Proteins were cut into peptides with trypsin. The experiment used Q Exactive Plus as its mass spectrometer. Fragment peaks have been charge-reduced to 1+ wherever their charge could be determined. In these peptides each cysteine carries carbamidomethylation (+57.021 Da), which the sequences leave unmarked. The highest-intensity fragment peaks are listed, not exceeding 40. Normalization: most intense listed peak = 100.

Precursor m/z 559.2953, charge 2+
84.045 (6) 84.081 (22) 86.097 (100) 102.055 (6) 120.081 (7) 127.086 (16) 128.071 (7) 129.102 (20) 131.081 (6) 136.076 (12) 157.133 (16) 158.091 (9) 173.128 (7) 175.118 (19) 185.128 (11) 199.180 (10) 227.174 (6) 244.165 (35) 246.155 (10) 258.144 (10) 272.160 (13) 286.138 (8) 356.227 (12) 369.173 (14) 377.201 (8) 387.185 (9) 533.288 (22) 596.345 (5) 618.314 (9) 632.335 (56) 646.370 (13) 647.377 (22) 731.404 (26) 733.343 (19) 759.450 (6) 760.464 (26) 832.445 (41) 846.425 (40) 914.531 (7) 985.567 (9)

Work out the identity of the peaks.
175.118	y1
246.155	y2
632.335	y6
731.404	y7
832.445	y8
286.138	b3
387.185	b4
158.091	y1-NH3
369.173	b4-H2O
258.144	a3
272.160	internal GLT
84.045	imm(E-H2O)
86.097	imm(L/I)
102.055	imm(E)

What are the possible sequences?
DGLTVGEISAR
Est. probability: 99%
Close rivals: nothing close

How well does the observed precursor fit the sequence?
theoretical_mz=559.2960; error=-1.3 ppm.

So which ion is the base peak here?
The annotation at m/z 86.097 is imm(L/I), which stands for the immonium ion of leucine or isoleucine.

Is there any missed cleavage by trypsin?
No, none.